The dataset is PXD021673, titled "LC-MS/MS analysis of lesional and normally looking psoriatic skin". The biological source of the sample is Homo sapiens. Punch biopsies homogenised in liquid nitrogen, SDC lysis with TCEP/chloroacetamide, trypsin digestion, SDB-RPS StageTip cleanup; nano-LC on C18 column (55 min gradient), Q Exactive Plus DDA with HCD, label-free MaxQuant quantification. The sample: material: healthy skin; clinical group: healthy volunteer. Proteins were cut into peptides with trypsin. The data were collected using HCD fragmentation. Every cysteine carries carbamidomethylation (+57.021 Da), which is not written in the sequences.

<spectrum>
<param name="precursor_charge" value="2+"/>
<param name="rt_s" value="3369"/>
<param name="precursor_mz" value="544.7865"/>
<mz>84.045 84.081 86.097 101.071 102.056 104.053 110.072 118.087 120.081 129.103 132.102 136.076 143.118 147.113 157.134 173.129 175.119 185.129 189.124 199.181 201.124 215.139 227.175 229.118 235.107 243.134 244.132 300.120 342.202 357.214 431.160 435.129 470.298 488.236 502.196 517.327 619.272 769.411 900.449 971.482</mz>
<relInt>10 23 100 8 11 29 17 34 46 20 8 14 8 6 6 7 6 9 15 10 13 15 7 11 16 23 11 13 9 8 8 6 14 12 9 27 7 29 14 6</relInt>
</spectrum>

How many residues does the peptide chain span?
A total of 10 residues.

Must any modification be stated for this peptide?
No, none to report.

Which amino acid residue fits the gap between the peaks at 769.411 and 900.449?
Gap: 131.038 | Match: methionine (M) | Residue mass: 131.040

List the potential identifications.
1. KDLLPSDMAV	confident, 99%

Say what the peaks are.
86.097 = Imm-L/I, 118.087 = y1, 104.053 = Imm-M, 769.411 = b7, 84.081 = Imm-K-NH3, 189.124 = y2, 900.449 = b8, 470.298 = b4, 300.120 = internal PSD, 201.124 = internal DL-CO, 244.132 = b2, 229.118 = internal DL, 199.181 = internal LL-CO, 502.196 = internal PSDMA, 342.202 = internal DLL, 431.160 = internal PSDM, 357.214 = b3, 619.272 = y6, 227.175 = internal LL, 971.482 = b9

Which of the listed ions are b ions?
b2, b3, b4, b7, b8 and b9.